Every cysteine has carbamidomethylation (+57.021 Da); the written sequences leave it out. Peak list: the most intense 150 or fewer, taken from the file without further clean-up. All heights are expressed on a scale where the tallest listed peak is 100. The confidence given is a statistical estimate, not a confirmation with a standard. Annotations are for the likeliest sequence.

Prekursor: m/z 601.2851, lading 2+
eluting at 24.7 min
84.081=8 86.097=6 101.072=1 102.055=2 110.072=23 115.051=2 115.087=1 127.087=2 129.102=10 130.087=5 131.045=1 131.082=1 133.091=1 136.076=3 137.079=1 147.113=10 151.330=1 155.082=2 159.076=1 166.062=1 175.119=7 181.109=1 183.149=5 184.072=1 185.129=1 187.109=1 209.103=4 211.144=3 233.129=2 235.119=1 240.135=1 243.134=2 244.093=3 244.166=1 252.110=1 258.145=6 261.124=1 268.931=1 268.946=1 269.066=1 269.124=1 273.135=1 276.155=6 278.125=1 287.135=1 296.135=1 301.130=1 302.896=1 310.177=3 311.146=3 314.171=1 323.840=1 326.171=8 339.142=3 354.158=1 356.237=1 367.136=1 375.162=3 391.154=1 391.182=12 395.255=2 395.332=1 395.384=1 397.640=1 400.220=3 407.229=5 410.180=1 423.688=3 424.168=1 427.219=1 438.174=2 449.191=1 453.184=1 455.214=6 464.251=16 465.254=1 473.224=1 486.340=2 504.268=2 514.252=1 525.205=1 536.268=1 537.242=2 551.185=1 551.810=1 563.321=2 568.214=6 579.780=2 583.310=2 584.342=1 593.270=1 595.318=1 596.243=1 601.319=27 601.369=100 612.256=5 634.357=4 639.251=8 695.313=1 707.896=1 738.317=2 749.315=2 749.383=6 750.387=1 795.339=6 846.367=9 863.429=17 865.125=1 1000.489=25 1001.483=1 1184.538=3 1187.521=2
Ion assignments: y9 1000.489, immonium H 110.072, y8 863.429, y4 464.251, y1-H2O 129.102, y1 147.113, immonium K-NH3 84.081, b6 639.251, y7 749.383, b5 568.214, b8 795.339, y1-NH3 130.087, y3 407.229, y6 634.357, int. AH 209.103, b3 339.142, immonium Y 136.076, a3 311.146, y2 310.177, int. GP-CO 127.087, int. PY-CO 233.129, y5 563.321, int. GP 155.082, b7 738.317, int. AHND 438.174, int. HND 367.136, b4 453.184, int. HN 252.110, int. PY 261.124, b2-H2O 184.072, b5-NH3 551.185, y10^2 536.268, int. AH-CO 181.109, b1 131.045, immonium Y M+1 137.079, y4 M+1 465.254, y7 M+1 750.387
Match: (carb)-SAHNDAVGPYK [good]
Mods: carbamylation on the N-terminus
Theoretical neutral mass: 1200.5524 Da
Cleavages seen: 10 of 10
Source protein: Glutamate dehydrogenase (gluD, A0A0B7GUB4)
Stretches of unproven order: none

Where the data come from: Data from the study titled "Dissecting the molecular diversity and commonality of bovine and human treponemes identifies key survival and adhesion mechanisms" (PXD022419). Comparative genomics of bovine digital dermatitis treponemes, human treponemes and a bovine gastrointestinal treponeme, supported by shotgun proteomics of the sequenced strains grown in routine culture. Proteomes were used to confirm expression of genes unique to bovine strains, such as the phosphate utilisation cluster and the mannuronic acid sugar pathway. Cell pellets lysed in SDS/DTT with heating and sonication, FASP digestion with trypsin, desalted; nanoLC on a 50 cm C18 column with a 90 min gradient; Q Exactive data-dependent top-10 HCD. Sample details: organism: Treponema phagedenis; material: cell pellet. Protease: trypsin. Spectrometer: Q Exactive.